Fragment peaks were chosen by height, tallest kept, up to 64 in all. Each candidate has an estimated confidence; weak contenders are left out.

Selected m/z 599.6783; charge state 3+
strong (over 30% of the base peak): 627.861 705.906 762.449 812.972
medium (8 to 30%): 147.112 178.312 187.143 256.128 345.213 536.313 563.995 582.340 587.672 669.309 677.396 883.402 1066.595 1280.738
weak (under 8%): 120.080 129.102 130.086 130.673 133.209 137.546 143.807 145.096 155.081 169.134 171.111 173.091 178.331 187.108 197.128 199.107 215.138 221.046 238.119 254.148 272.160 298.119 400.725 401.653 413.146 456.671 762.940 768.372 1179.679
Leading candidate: ATTLGVGISRPSAIQPTK (0.90)
Molecular formula: C78H137N23O25
Calculated mass: 1796.0156 Da
Bonds covered: 7 of 17
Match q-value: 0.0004
Neutral mass: 1796.013 Da
Residues whose order the peaks leave open: A1-T2, G7-Q15, P16-T17
What each peak is: 147.11: y1, 345.21: y3, 627.86: y12^2, 677.40: y13^2, 705.91: y14^2, 762.45: y15^2, 812.97: y16^2, 173.09: b2, 129.10: y1-H2O, 130.09: y1-NH3, 1066.60: y10-H2O, 1179.68: y11-H2O, 155.08: b2-H2O, 256.13: b3-H2O, 145.10: a2, 171.11: int(LG), 187.14: int(TL-CO), 197.13: int(TL-H2O), 199.11: int(PT), 215.14: int(TL), 254.15: int(TLG-H2O), 272.16: int(TLG)

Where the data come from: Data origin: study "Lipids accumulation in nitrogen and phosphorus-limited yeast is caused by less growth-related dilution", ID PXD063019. The study covers Yarrowia lipolytica and Rhodotorula toruloides. Sample conditions: strain: IFO0880; material: cells; method: label-free data-dependent acquisition, Orbitrap Fusion Lumos. Enzymatic digestion was performed using trypsin. Peptides were fragmented with HCD.